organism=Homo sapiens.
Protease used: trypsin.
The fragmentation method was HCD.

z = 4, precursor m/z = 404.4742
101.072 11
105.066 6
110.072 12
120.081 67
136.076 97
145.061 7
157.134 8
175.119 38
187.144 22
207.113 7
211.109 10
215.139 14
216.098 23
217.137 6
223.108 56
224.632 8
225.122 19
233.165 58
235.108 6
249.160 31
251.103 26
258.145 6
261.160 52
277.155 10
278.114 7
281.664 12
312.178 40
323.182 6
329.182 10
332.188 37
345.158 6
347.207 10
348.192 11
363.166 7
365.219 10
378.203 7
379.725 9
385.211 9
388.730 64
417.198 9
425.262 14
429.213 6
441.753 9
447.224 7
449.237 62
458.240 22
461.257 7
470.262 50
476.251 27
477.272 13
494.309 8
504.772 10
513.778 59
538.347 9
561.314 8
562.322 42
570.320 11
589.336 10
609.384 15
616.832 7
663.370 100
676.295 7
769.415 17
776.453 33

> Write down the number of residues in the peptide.
Peptide length = 13 residues.

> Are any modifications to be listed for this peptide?
Negative.

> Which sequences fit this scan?
LFSQLSYLTIHHR (0.99)

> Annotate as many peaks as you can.
101.07: imm. Q, 110.07: imm. H, 120.08: imm. F, 136.08: imm. Y, 175.12: y1, 187.14: internal-LT-CO, 207.11: internal-FS-CO, 215.14: internal-LT, 216.10: internal-SQ, 223.11: internal-SY-CO, 225.12: y3++, 233.17: a2, 235.11: internal-FS, 249.16: internal-YL-CO, 251.10: internal-SY, 261.16: b2, 277.16: internal-YL, 281.66: y4++, 312.18: y2, 323.18: y5-H2O++, 329.18: internal-SQL, 332.19: y5++, 345.16: internal-FSQ-H2O, 348.19: b3, 363.17: internal-FSQ, 378.20: internal-YLT, 379.73: y6-H2O++, 388.73: y6++, 449.24: y3, 458.24: b4-H2O, 461.26: y7-H2O++, 470.26: y7++, 476.25: b4, 477.27: internal-LSYL, 504.77: y8-H2O++, 513.78: y8++, 561.31: y9-H2O++, 562.32: y4, 570.32: y9++, 589.34: b5, 663.37: y5, 776.45: y6

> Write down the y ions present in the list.
y1, y2, y3, y4, y5, y6, y7, y8 and y9.

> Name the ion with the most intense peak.
Peak m/z 663.370 -> y5: the last 5 residues (TIHHR), charge 1+.

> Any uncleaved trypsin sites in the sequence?
No missed sites.